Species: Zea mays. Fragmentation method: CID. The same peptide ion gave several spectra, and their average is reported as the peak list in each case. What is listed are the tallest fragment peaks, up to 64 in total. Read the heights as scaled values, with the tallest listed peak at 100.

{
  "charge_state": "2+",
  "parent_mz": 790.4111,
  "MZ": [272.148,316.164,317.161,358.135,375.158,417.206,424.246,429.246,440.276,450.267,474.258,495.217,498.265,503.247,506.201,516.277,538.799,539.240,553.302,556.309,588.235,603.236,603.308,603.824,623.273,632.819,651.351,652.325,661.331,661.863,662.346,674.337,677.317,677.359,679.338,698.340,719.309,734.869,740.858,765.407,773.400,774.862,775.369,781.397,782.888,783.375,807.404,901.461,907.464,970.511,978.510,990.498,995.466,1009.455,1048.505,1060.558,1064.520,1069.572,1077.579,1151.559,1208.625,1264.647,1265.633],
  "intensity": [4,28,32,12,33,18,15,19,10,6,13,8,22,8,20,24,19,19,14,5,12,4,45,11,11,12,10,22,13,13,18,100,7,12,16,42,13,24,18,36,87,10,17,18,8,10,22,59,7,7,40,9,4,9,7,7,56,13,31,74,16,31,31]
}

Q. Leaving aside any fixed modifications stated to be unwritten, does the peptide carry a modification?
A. No modification to report.

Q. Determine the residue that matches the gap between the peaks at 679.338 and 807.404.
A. The spacing comes out at 128.066. That corresponds to glutamine (Q), residue mass 128.059.

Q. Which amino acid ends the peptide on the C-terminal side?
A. It is arginine (R).

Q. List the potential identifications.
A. ALMLSYQVAEDLAR (almost certain, 99%)

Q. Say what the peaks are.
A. y6 at 674.337, y7 at 773.400, y10 at 1151.559, y8 at 901.461, y9 at 1064.520, y5 at 603.308, y12^2 at 698.340, y11 M+1 at 1265.633, y11 at 1264.647, b3 at 316.164, b5 at 516.277, b7 at 807.404, b5-H2O at 498.265, b4 at 429.246, p-H2O^2 at 781.397, b6 at 679.338, b6-H2O at 661.331, y4 at 474.258, y11^2 at 632.819, a6 at 651.351, int. MLSY at 495.217

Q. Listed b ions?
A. b3, b4, b5, b6 and b7.

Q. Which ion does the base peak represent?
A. The peak at m/z 674.337 comes from y6, that is, the last 6 residues (AEDLAR), charge 1+.